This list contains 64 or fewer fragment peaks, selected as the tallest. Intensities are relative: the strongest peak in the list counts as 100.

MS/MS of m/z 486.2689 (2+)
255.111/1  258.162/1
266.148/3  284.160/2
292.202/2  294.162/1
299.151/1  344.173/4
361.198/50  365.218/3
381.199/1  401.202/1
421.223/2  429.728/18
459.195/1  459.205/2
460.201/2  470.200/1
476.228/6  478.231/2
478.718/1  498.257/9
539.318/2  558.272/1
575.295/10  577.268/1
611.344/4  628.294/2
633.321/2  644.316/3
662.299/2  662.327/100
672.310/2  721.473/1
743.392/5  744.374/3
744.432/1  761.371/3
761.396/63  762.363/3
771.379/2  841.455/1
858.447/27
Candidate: LPVSVDWR (0.99)
Precursor error: -0.4 ppm
Explained intensity: 89%
Observed mass: 970.523 Da
Specificity: one end was not made by the enzyme
Fragment assignments: {"int(PVS-H2O)": 266.15, "int(PVS)": 284.16, "b3-H2O": 292.20, "y2-NH3": 344.17, "y2": 361.20, "y6²⁺": 381.20, "int(VSVD)": 401.20, "y7²⁺": 429.73, "y3-NH3": 459.20, "y3": 476.23, "int(PVSVD)": 498.26, "y4-NH3": 558.27, "y4": 575.30, "b6": 611.34, "y5-H2O": 644.32, "y5": 662.33, "y6-H2O": 743.39, "y6-NH3": 744.37, "y6": 761.40, "y7": 858.45}

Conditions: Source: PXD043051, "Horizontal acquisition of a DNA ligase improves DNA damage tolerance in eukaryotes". organism=Adineta vaga. Sample conditions: material: whole animal soluble protein extract. Protein cleavage by trypsin. For these measurements the instrument was timsTOF Pro.